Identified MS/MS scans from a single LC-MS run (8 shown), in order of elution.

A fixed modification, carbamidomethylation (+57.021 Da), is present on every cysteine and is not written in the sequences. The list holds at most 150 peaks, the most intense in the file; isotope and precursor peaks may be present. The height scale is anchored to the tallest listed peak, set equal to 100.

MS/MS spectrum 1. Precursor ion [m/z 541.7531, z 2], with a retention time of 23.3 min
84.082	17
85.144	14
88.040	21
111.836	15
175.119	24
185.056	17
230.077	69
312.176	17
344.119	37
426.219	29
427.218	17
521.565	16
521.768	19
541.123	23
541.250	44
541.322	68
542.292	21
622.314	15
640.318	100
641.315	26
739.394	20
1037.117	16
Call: DNNVVDNHR
Confidence: 0.99
Fragment assignments: y5+ (640.32) | b2+ (230.08) | b3+ (344.12) | y3+ (426.22) | y1+ (175.12) | a1+ (88.04) | y6+ (739.39) | y2+ (312.18) | y5-H2O+ (622.31)

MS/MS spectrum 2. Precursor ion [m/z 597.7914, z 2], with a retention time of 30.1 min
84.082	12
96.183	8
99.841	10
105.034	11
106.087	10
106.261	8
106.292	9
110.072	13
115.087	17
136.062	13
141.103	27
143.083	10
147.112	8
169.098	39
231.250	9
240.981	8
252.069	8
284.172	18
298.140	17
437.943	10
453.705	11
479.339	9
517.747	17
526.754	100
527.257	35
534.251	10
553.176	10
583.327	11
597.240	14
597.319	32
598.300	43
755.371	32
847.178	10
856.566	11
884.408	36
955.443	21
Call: AAPAEGDGEIHK
Confidence: 0.99
Fragment assignments: y10++ (526.75) | int AP (169.10) | y8+ (884.41) | y10++ isotope (527.26) | y7+ (755.37) | int AP-CO (141.10) | y9+ (955.44) | y2+ (284.17) | y10-H2O++ (517.75) | int PAE (298.14) | a2+ (115.09) | H immonium (110.07) | K-NH3 immonium (84.08) | y5+ (583.33) | b2+ (143.08) | y1+ (147.11)

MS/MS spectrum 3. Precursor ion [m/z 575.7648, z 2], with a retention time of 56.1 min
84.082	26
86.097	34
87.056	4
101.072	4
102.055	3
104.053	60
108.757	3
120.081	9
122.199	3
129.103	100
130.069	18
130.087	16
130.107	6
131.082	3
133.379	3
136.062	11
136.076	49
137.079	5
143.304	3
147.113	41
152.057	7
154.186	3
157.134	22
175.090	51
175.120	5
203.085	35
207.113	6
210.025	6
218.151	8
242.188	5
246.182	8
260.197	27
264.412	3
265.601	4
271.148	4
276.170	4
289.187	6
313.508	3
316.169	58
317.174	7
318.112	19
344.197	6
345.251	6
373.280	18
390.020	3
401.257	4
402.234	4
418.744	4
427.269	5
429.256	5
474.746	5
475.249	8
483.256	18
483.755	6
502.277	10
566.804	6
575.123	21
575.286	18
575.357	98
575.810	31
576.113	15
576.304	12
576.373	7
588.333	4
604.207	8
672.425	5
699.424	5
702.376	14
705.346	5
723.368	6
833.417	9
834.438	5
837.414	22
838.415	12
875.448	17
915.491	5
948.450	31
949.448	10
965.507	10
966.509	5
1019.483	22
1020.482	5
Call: MADMNNEVVK
Confidence: 0.99
Fragment assignments: y1-H2O+ (129.10) | M immonium (104.05) | a2+ (175.09) | y1+ (147.11) | b2+ (203.09) | y8+ (948.45) | K-NH3 immonium (84.08) | y9+ (1019.48) | b3+ (318.11) | y1-NH3+ (130.09) | y6+ (702.38) | y8+ isotope (949.45) | y7+ (833.42) | y2+ (246.18) | y1-H2O+ isotope (130.11) | y3+ (345.25) | y9+ isotope (1020.48) | N immonium (87.06) | y5+ (588.33) | E immonium (102.06)
Apparently also in the isolation window: AIKNTFGEAAK, 2+, precursor 575.32. Ions: y2+ (218.15) | y3+ (289.19) | b4+ (427.27) | y5+ (475.25) | y7+ (723.37) | y8+ (837.41) | y9+ (965.51)

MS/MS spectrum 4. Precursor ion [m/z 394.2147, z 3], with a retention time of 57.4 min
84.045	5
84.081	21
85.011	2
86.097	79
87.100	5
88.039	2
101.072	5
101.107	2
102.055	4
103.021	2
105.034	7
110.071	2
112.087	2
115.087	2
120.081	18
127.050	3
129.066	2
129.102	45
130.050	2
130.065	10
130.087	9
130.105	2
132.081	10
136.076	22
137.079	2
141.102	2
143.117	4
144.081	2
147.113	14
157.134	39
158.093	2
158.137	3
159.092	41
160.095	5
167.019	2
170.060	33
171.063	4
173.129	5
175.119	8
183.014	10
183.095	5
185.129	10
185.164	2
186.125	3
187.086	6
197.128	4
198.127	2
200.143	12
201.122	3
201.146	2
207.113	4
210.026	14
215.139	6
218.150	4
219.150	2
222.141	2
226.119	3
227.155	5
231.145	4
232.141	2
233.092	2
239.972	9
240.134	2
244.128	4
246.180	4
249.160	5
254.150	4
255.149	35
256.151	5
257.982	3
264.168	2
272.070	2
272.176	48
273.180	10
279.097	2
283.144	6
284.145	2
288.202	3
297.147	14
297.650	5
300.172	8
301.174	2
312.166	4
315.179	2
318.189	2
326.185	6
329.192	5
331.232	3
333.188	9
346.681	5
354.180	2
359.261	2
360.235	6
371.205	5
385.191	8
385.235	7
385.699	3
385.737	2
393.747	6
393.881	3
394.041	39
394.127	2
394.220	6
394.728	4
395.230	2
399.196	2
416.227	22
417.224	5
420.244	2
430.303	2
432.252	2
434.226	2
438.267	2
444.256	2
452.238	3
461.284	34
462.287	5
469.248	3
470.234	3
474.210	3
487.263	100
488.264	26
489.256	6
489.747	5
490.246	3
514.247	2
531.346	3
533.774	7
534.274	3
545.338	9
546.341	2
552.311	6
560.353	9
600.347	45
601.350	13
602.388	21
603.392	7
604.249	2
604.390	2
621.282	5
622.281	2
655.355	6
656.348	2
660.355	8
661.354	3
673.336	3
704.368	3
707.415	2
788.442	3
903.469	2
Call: GKQCFVTGRK
Confidence: 0.90
Fragment assignments: y1-H2O+ (129.10) | y4+ (461.28) | K-NH3 immonium (84.08) | F immonium (120.08) | y1+ (147.11) | y5+ (560.35) | y1-NH3+ (130.09) | y8-H2O++ (489.26) | y3+ (360.24) | Q immonium (101.07) | y4+ isotope (462.29) | y8-NH3++ (489.75) | b5+ (621.28) | Q-NH3 immonium (84.05) | y4++ (231.15) | b4+ (474.21) | b2+ (186.13) | y8-NH3++ isotope (490.25) | y7++ (434.23) | b5-NH3+ (604.25) | y6+ (707.42) | R-NH3 immonium (112.09) | y4-H2O++ (222.14) | b5+ isotope (622.28) | y4-NH3+ (444.26) | K immonium (101.11)
Apparently also in the isolation window: WLASGPR, 2+, precursor 393.72. Ions: y1+ (175.12) | b2+ (300.17) | y3+ (329.19) | b3+ (371.21) | y4+ (416.23) | y5+ (487.26) | y6+ (600.35)

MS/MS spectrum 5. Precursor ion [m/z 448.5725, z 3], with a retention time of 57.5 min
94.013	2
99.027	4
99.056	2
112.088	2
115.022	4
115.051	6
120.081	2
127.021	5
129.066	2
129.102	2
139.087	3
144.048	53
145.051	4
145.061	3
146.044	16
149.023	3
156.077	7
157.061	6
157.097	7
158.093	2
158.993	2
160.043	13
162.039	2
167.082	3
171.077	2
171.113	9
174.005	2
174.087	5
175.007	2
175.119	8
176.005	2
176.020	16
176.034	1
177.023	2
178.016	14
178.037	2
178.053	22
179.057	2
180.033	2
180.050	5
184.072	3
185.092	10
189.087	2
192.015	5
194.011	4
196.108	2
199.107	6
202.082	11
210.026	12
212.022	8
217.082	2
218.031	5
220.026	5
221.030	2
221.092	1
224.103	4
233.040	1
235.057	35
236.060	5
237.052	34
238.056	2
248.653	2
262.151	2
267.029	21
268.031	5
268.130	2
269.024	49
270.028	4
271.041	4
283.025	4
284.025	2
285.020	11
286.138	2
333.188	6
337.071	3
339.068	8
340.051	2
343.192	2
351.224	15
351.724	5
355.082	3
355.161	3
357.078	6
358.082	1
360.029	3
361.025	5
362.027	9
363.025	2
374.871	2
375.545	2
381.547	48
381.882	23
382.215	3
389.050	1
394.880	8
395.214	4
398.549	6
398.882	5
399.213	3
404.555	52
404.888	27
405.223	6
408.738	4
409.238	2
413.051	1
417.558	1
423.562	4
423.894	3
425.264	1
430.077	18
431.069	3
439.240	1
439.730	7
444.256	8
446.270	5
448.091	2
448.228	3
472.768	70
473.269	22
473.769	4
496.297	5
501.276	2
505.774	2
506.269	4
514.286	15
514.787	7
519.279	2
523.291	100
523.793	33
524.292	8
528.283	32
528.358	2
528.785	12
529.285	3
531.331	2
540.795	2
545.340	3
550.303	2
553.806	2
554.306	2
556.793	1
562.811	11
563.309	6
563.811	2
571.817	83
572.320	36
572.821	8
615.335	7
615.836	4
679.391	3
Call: GGSPTGADRVLASR
Confidence: 0.99
Fragment assignments: y10++ (523.29) | y11++ (571.82) | y9++ (472.77) | y11+++ (381.55) | y11++ isotope (572.32) | y10++ isotope (523.79) | y11+++ isotope (381.88) | y9++ isotope (473.27) | y10-H2O++ (514.29) | y6++ (351.22) | b3+ (202.08) | y11-H2O++ (562.81) | y1+ (175.12) | y11++ 2nd isotope (572.82) | y10++ 2nd isotope (524.29) | y8++ (444.26) | y10-H2O++ isotope (514.79) | y12++ (615.34) | y3+ (333.19) | b2+ (115.05) | y11-H2O++ isotope (563.31) | a3+ (174.09) | y6++ isotope (351.72) | y4+ (446.27) | y12++ isotope (615.84) | y9++ 2nd isotope (473.77) | y7++ (408.74) | b11++ (506.27) | y5+ (545.34) | b3-H2O+ (184.07) | y11+++ 2nd isotope (382.22) | int SPT-H2O (268.13) | R-NH3 immonium (112.09) | y2+ (262.15) | y1-NH3+ (158.09) | int SPT (286.14) | y7++ isotope (409.24) | y11-H2O++ 2nd isotope (563.81)

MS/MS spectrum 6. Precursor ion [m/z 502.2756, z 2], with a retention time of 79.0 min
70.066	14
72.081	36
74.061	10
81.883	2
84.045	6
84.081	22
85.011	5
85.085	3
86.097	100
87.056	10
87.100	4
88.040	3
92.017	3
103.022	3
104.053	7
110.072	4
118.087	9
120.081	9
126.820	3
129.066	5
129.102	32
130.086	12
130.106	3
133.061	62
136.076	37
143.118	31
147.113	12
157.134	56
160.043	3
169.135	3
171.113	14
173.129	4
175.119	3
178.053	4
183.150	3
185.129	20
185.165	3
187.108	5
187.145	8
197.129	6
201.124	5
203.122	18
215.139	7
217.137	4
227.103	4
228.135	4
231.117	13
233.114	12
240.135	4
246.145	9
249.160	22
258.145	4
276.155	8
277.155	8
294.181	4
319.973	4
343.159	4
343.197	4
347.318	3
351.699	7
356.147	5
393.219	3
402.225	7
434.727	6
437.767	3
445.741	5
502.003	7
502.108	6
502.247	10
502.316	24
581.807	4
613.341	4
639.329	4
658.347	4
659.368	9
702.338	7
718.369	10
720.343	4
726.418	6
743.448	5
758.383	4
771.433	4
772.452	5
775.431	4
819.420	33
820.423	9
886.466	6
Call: ALTSRELDV
Confidence: 0.99
Fragment assignments: L/I immonium (86.10) | a2+ (157.13) | V immonium (72.08) | y7+ (819.42) | b2+ (185.13) | y2+ (233.11) | T immonium (74.06) | y6+ (718.37) | y7+ isotope (820.42) | y1+ (118.09) | E-H2O immonium (84.05) | b8-H2O++ (434.73) | b8+ (886.47) | b6+ (658.35) | y5-H2O+ (613.34) | L/I immonium isotope (87.10) | b7+ (771.43) | D immonium (88.04)

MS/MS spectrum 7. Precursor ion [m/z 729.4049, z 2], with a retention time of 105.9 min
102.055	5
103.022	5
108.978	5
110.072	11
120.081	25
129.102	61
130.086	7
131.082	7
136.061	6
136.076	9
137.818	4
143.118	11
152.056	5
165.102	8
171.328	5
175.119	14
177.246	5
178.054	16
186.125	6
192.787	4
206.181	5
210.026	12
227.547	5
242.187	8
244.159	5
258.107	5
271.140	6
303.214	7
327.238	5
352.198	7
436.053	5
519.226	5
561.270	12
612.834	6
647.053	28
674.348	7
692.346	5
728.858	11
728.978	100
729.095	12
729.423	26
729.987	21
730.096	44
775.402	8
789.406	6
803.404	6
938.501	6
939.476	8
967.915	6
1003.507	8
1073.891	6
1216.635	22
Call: LKNVDITLGPEMK
Confidence: 0.90
Fragment assignments: y1-H2O+ (129.10) | y11+ (1216.64) | y5+ (561.27) | y7+ (775.40) | y9+ (1003.51) | b2+ (242.19) | y1-NH3+ (130.09) | y6+ (674.35) | E immonium (102.06)

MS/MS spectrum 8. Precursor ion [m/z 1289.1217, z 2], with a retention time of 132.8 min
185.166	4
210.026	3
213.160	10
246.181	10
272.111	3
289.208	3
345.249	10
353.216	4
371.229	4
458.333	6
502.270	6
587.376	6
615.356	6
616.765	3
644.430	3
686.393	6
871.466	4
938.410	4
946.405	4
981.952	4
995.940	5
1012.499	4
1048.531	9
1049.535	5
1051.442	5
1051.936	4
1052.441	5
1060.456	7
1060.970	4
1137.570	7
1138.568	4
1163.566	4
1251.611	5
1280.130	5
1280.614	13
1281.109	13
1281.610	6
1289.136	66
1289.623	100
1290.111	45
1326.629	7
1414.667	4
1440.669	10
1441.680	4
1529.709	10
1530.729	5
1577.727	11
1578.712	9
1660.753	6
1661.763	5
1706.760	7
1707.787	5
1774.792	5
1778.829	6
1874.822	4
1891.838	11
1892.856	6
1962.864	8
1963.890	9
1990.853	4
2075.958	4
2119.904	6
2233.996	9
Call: VLMSALANAEHNYDMNTDELVVK
Confidence: 0.99
Fragment assignments: p-NH3++ (1280.61) | p-NH3++ isotope (1281.11) | y13+ (1577.73) | y16+ (1891.84) | y2+ (246.18) | y3+ (345.25) | b2+ (213.16) | y12+ (1440.67) | b14+ (1529.71) | y9+ (1048.53) | y20+ (2234.00) | y17+ (1962.86) | b19++ (1060.46) | y14+ (1706.76) | b11+ (1137.57) | y11+ (1326.63) | b6+ (615.36) | b5+ (502.27) | p-NH3++ 2nd isotope (1281.61) | y5+ (587.38) | y16+ isotope (1892.86) | b15+ (1660.75) | b7+ (686.39) | y4+ (458.33) | b19+ (2119.90) | b19-H2O++ (1051.44) | b15+ isotope (1661.76) | b19-H2O++ 2nd isotope (1052.44) | b12+ (1251.61) | p-H2O++ (1280.13) | b18++ (995.94) | b16+ (1774.79) | y9+ isotope (1049.54) | a2+ (185.17) | b13+ (1414.67) | b11+ isotope (1138.57) | y18+ (2075.96) | y16-NH3+ (1874.82) | y12+ isotope (1441.68) | y10+ (1163.57) | b18+ (1990.85) | b17++ (938.41) | y17++ (981.95) | b9+ (871.47) | b19-H2O++ isotope (1051.94)

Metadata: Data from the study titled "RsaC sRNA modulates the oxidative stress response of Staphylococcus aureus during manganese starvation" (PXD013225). The sample comes from Staphylococcus aureus. The sample: material: cytoplasmic proteins; method: label-free nanoLC-MS/MS. Proteins were digested with trypsin.